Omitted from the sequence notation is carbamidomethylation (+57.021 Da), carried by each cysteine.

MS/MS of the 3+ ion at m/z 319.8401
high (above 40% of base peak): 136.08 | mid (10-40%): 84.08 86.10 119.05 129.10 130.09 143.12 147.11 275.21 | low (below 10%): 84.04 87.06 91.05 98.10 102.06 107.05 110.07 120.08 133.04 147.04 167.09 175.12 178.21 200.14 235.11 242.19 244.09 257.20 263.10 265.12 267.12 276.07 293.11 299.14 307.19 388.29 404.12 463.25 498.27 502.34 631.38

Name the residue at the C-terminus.
K = lysine.

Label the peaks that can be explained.
84.08: imm. K-NH3
86.10: imm. L/I
87.06: imm. N
129.10: y1-H2O+
130.09: y1-NH3+
136.08: imm. Y
147.11: y1+
242.19: int. IK
244.09: b2+
257.20: y2-H2O+
275.21: y2+
388.29: y3+

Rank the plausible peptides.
{"(+42.01)-NSYYIKK": "99%"}

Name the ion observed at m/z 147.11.
The annotation at m/z 147.11 is y1+, which stands for the last residue (K), charge 1+.

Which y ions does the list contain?
y1, y2 and y3.